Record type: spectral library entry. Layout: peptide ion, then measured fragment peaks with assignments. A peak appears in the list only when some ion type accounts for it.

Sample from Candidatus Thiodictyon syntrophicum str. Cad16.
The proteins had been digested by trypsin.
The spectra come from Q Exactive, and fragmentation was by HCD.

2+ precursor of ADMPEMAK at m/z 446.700
129.102 107 y(1)-18
130.087 35 y(1)-17
147.113 90 y(1)
159.077 158 a(2)
187.072 211 b(2)
218.150 126 y(2)
288.147 102 y(5)^2
318.113 17 b(3)
349.191 303 y(3)
358.144 318 internal-MPE
429.180 202 internal-PEMA
460.223 38 y(4)-18
478.235 97 y(4)
557.274 35 y(5)-18
575.287 999 y(5)
706.328 274 y(6)
821.354 95 y(7)
Estimated confidence: confident

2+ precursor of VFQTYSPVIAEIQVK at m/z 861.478
120.081 335 imm. F
129.102 41 y(1)-18
136.075 80 imm. Y
169.133 66 internal-PV-28
197.128 70 internal-PV
212.102 246 internal-QT-18
219.148 231 a(2)
230.113 353 internal-QT
246.180 65 y(2)
247.144 211 b(2)
276.134 243 internal-FQ
284.160 57 internal-SPV
310.213 70 internal-PVI
359.171 103 internal-FQT-18
374.238 89 y(3)
375.201 226 b(3)
377.182 81 internal-FQT
458.238 210 b(4)-18
476.251 92 b(4)
487.324 235 y(4)
510.290 280 internal-PVIAE
616.367 99 y(5)
687.402 263 y(6)
729.404 72 y(13)-18^2
800.486 79 y(7)
996.605 999 y(9)
1083.641 770 y(10)
1246.698 233 y(11)
1347.744 376 y(12)
Estimated confidence: confident